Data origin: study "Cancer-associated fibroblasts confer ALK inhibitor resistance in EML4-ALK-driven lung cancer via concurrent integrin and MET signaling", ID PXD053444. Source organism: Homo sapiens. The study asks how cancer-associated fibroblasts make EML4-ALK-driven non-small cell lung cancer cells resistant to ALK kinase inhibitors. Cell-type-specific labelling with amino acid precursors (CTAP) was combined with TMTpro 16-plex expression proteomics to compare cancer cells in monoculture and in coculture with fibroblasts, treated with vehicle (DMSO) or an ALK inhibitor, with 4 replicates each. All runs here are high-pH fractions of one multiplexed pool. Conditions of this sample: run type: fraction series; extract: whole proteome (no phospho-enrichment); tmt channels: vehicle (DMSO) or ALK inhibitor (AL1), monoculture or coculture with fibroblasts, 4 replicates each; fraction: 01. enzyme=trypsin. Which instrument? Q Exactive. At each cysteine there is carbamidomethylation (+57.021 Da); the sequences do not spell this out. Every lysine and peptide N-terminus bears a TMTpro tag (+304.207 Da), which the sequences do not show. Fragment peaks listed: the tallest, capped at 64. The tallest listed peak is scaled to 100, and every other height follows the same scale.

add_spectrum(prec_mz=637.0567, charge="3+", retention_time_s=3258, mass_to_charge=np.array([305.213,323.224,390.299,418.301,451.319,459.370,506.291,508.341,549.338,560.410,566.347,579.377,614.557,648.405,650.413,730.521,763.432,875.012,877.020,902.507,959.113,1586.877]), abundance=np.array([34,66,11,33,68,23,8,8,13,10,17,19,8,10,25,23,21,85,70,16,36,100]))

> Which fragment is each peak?
y1 (451.319), y2 (579.377), y3 (650.413), b1 (418.301), b2 (549.338), b3 (648.405), b4 (763.432), b5-17 (902.507), a1 (390.299), whole tag (305.213)

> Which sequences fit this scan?
IMVDRINLAQK (prob. 99%)

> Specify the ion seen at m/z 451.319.
m/z 451.319: y1, the last residue (K), charge 1+.

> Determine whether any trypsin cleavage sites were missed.
Number missed: 1, directly after R5.